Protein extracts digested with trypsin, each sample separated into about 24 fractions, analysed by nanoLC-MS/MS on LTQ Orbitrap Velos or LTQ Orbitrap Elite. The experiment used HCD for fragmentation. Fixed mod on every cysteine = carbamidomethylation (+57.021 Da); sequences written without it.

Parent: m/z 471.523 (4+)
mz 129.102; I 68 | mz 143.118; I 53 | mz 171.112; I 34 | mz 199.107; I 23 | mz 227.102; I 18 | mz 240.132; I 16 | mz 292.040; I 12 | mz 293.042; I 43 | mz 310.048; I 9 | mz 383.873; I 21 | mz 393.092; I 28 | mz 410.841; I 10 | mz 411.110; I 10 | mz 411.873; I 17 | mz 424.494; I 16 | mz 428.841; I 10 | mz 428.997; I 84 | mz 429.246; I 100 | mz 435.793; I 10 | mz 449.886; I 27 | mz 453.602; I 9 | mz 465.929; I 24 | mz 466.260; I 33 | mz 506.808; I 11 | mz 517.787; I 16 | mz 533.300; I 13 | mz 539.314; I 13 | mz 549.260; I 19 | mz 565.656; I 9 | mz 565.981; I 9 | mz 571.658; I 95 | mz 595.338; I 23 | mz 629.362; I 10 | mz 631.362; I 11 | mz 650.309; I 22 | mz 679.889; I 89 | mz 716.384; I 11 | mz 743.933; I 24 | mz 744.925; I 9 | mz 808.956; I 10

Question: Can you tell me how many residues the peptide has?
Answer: It contains 17 residues.

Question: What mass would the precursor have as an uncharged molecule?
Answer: First m/z − 1.00728, then × 4: 1882.063 Da.

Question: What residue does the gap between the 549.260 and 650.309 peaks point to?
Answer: Delta = 101.049; match: threonine (T) (residue mass 101.048).

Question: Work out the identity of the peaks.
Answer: 549.26 y5; 650.31 y6; 517.79 y9^2+; 631.36 y11^2+; 679.89 y12^2+; 743.93 y13^2+; 539.31 y14^3+; 571.66 y15^3+; 429.00 y15^4+; 595.34 y16^3+; 171.11 b2; 143.12 a2; 429.25 y15^4+ M+1

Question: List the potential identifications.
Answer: VAPEKPVKKQKTGETSR
Conf.: 0.99
Competing matches: none close